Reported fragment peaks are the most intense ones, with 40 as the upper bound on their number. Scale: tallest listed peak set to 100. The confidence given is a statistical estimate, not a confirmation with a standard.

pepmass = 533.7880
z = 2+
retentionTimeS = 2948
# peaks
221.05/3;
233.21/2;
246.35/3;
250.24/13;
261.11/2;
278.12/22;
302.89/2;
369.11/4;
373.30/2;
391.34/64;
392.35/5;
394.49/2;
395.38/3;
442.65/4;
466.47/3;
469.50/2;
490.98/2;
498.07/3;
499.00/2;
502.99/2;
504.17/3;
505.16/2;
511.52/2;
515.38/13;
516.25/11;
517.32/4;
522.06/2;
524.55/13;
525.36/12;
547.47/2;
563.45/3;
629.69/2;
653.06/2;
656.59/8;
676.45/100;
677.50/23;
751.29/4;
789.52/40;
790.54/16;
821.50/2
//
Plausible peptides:
  NYLPLGYAR - 0.95
PTMs: none | Elemental formula: C50H75N13O13 | Monoisotopic mass: 1065.5607 Da | Mass error: +0.7 ppm | Bond coverage: 4 of 8 | Protein's organism: Butyrivibrio fibrisolvens | Order not fixed by the main ion series: N1-Y2, P4-L5, G6-Y7, A8-R9
Fragment annotation: y2 (246.35) | a2 (250.24) | b2 (278.12) | b3-H2O (373.30) | b3 (391.34) | y7++ (395.38) | y4 (466.47) | parent-H2O++ (524.55) | y6 (676.45) | y6 iso1 (677.50) | y7 (789.52) | y7 iso1 (790.54) | b7 (821.50)

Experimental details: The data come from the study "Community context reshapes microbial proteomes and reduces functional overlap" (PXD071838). Seven gut bacterial species were grown in YCFA medium with wheat straw fiber or fructose as single cultures, pairwise cultures and four-member consortia to test how community partners reshape each species' proteome. Cell pellets and culture supernatants were profiled by GeLC-MS/MS or fractionated shotgun proteomics. Digestion was done with trypsin. The experiment used CID for fragmentation. Fragment tolerance: 0.5 m/z.